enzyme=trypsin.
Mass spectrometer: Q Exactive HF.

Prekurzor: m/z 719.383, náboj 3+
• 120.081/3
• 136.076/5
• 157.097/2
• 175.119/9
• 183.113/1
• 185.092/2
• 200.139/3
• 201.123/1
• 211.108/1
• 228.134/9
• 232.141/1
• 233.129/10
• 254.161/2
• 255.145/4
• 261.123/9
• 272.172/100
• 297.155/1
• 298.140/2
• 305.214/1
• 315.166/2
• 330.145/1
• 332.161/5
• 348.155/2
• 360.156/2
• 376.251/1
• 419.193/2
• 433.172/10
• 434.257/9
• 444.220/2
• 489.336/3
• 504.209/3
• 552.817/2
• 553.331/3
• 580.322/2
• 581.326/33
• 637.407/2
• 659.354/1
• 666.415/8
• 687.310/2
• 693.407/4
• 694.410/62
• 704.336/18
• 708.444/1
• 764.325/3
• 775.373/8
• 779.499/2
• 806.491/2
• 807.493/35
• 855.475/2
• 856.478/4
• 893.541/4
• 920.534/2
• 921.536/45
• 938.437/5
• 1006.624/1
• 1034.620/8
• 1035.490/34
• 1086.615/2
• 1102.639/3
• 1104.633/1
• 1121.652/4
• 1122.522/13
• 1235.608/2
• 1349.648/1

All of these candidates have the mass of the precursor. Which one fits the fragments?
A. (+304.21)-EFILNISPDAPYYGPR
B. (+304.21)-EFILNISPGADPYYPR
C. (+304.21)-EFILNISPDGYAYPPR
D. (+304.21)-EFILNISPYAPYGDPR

D, that is, (+304.21)-EFILNISPYAPYGDPR. b and y ion matches: 14 for A, 14 for B, 14 for C and 17 for D.

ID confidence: 99%
Peak assignments: 120.081 [immonium F] | 136.076 [immonium Y] | 157.097 [internal SP-CO] | 175.119 [y1] | 183.113 [internal IS-H2O] | 185.092 [internal SP] | 200.139 [internal LN-CO] | 201.123 [internal IS] | 228.134 [internal LN] | 233.129 [internal PY-CO] | 254.161 [y2-H2O] | 255.145 [y2-NH3] | 261.123 [internal PY] | 272.172 [y2] | 297.155 [internal NIS-H2O] | 305.214 [whole tag] | 315.166 [internal NIS] | 330.145 [internal SPY-H2O] | 332.161 [internal PYA] | 348.155 [internal SPY] | 419.193 [internal SPYA] | 433.172 [internal PYGD] | 434.257 [b1] | 444.220 [y4] | 553.331 [a2] | 581.326 [b2] | 666.415 [a3] | 687.310 [y6-NH3] | 694.410 [b3] | 704.336 [y6] | 775.373 [y7] | 779.499 [a4] | 807.493 [b4] | 893.541 [a5] | 921.536 [b5] | 938.437 [y8] | 1006.624 [a6] | 1034.620 [b6] | 1035.490 [y9] | 1104.633 [b7-NH3] | 1121.652 [b7] | 1122.522 [y10] | 1235.608 [y11] | 1349.648 [y12]